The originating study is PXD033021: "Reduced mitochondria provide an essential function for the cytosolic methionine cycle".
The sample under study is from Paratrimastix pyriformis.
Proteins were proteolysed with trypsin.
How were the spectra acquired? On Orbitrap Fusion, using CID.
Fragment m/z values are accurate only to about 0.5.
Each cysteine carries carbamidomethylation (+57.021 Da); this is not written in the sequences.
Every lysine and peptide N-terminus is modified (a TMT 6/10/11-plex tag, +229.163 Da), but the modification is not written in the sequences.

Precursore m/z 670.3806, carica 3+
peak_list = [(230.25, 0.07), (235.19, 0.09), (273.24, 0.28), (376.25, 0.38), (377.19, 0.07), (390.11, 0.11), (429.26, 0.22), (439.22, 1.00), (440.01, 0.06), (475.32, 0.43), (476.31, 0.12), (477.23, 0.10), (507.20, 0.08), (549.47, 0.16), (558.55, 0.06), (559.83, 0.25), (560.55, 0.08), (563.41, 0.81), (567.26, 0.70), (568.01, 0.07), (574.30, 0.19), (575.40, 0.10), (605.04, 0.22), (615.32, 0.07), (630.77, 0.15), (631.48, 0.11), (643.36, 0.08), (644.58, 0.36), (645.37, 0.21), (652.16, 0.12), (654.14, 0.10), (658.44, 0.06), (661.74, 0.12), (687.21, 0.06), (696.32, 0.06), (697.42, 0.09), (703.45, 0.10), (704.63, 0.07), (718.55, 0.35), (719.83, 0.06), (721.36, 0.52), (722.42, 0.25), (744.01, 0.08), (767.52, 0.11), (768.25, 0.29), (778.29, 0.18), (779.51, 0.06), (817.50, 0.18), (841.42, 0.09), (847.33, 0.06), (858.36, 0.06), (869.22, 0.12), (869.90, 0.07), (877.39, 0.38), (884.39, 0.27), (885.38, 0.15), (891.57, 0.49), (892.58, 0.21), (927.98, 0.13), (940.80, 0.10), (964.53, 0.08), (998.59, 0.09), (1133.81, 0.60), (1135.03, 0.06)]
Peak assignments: y1 (376.25); y2 (475.32); y2+i (476.31); y7^2 (559.83); b8^2 or b3 (563.41); y3 (574.30); y3+i (575.40); b9^2 (644.58); y4-H2O (703.45); b10^2 (718.55); y4 (721.36); y4+i (722.42); b11^2 (768.25); b5 (778.29); y5 (884.39); y5+i (885.38); b6 (891.57); b6+i (892.58)
Shortlist:
1. FEGSQLPHYFVVK, probability 0.99
Mods: only the fixed ones
Mass error: +0.6 ppm
Cleavages seen: 7 of 12
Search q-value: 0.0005
Source protein: Uncharacterized protein (PAPYR_7483, A0ABQ8UD57)
Location: 143-155
Organism: Paratrimastix pyriformis
Neutral mass: 2008.120 Da